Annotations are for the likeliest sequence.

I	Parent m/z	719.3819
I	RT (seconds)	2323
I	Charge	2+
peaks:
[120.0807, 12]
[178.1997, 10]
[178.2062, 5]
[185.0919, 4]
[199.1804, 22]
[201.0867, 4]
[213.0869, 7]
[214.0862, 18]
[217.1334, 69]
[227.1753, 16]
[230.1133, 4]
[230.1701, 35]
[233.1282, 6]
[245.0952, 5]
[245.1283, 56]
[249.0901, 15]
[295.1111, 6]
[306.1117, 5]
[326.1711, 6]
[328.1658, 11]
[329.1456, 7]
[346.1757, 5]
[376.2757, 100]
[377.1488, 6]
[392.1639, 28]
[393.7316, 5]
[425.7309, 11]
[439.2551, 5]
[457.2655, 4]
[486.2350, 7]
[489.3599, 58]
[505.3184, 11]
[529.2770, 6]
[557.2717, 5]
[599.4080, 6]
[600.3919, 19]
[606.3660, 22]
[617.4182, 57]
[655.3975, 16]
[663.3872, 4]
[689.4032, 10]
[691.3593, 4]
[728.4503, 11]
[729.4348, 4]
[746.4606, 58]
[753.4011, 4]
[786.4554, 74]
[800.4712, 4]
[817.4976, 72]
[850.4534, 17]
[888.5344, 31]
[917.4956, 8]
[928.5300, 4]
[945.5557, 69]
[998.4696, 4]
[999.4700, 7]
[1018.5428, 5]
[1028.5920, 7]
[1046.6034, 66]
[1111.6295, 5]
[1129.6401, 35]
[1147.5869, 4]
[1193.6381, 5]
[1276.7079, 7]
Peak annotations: {"y1 +K(+229.16)": 376.2757, "y2 +E": 505.3184, "y3 +T": 606.3660, "y4 +M(+15.99)": 753.4011, "y5 +P": 850.4534, "y5++": 425.7309, "b2 +II": 227.1753, "b4 +ET": 457.2655, "y4-CH4SO": 689.4032, "y5-CH4SO": 786.4554, "y5-CH4SO++": 393.7316, "y6-CH4SO": 917.4956, "y7-CH4SO": 1018.5428, "y8-CH4SO": 1147.5869, "b4-H2O": 439.2551, "a2": 199.1804, "whole tag": 230.1701}
Putative peptide: IIETMPM(+15.99)TEK(+229.16)
ID confidence: secure, 99%
Modified residues: oxidation on M7 and a TMT 6/10/11-plex tag on K10; Chemical formula: C59[13C]4H109N12[15N]O20S2; Precursor error: +2.4 ppm; Share of listed intensity explained: 29%; Backbone bonds with an ion: 7 of 9; Stretches of unproven order: E3-T4

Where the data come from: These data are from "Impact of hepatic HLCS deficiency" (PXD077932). organism=Mus musculus. Experimental condition: run type: fraction series; material: liver; genotype: Hlcs floxed; time: 24 h fasted; tmt mix: eGFP-injected control and iCre-injected Hlcs liver knockout; fraction: 17. Peptides were generated by digestion with trypsin. Instrument: Orbitrap Fusion Lumos (fragmentation by HCD).